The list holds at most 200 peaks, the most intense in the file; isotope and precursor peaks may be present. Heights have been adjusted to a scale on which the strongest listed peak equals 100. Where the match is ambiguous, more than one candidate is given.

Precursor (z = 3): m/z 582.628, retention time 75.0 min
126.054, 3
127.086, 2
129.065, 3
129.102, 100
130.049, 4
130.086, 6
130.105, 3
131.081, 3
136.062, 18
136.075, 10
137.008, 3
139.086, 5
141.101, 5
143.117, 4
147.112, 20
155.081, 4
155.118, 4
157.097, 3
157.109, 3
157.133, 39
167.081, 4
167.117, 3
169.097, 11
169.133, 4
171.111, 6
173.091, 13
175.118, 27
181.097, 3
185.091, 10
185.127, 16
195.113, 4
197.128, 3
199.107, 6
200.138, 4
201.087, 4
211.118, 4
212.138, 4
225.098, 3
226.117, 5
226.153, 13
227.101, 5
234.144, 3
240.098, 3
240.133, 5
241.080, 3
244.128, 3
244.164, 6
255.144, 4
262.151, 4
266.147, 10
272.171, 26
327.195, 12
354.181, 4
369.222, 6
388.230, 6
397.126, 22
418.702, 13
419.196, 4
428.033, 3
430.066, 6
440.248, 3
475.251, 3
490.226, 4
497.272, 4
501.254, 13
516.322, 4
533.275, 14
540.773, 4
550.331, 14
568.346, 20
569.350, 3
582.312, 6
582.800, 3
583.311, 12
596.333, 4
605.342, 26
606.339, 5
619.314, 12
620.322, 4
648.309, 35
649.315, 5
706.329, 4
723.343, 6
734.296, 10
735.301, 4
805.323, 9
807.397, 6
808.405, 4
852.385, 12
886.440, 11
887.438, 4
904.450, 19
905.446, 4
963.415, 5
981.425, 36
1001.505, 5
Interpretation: KPS[+79.9663]VGVPPPTSPSYPR
Match confidence: very strong
Next best: n/a
Molecular formula: C76H121N20O25P
Calculated monoisotopic mass: 1744.8549 Da
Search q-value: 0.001
Protein match: NHS like 3 (NHSL3, A0A5F7ZT85)
Protein positions: 1117-1132
Taxon: Macaca mulatta
Measured neutral mass: 1744.862 Da
Labelled peaks: [(175.118, "y1"), (272.171, "y2"), (619.314, "y5"), (807.397, "y7"), (904.450, "y8"), (1001.505, "y9"), (501.254, "y9^2"), (226.153, "b2"), (648.309, "b6"), (157.109, "y1-H2O"), (255.144, "y2-NH3"), (886.440, "y8-H2O"), (540.773, "y10-H2O^2"), (550.331, "b6-H3PO4"), (136.075, "imm(Y)"), (620.322, "y5+i"), (649.315, "b6+i"), (808.405, "y7+i"), (887.438, "y8-H2O+i"), (905.446, "y8+i")]

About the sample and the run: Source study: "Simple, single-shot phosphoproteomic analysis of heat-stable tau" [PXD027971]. Species in the dataset: Macaca mulatta and Rattus norvegicus. Experimental condition: material: dorsolateral prefrontal cortex; time: 25.3 years of age; age group: aged; extract: heat-stable fraction, TiO2 phosphopeptide enrichment. The protein sample was treated with trypsin for digestion. Instrument for these spectra: Q Exactive.